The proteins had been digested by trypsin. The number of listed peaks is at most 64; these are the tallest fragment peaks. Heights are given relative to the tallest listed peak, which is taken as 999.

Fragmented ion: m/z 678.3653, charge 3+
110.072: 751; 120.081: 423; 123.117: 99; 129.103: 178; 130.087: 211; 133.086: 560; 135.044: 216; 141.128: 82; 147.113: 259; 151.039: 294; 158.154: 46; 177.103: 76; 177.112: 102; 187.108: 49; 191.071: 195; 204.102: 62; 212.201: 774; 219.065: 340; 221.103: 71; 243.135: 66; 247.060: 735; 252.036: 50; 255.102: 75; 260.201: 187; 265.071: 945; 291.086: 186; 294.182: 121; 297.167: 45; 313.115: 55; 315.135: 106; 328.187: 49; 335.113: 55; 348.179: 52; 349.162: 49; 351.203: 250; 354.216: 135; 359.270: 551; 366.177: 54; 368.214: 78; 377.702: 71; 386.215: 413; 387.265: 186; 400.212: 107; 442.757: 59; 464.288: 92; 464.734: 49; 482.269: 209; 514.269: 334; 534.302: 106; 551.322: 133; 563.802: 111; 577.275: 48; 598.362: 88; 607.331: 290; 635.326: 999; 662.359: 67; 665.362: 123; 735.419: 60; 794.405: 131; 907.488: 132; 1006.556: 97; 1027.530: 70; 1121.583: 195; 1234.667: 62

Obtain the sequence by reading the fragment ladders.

Neutral mass 2032.074 Da (precursor m/z 678.3653, 3+).

Take water plus a proton (19.018) as the start and read the y series from the C-terminus:
y1 147.113: +128.095 = K
y2 294.182: +147.069 = F
y3 351.203: +57.021 = G
y4 464.288: +113.085 = L/I
y5 551.322: +87.034 = S
y6 665.362: +114.040 = N
y7 794.405: +129.043 = E
y8 907.488: +113.083 = L/I
y9 1006.556: +99.068 = V
y10 1121.583: +115.027 = D
y11 1234.667: +113.084 = L/I
Remaining mass between the last y ion and MH+: 798.41 = an unassigned stretch

These singly charged ions give only part of the sequence: <gap 798.41>LDVLENSLGFK. I and L are not distinguished.

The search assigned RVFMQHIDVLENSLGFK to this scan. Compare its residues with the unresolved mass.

798.41 Da is RVFMQH, whose residues add up to 798.396.
Whole peptide: calculated 2032.056 Da, measured 2032.074.

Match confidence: fairly confident, 90%
Matched peaks:
110.07	imm H
120.08	imm F
386.22	b3-NH3
514.27	b8(2+)
147.11	y1
351.20	y3
130.09	y1-NH3
1121.58	y10
129.10	y1-H2O
551.32	y5
907.49	y8
794.41	y7
665.36	y6
294.18	y2
563.80	b9(2+)
400.21	b6(2+)
1006.56	y9
464.29	y4
1234.67	y11
366.18	internal-HID
328.19	internal-IDV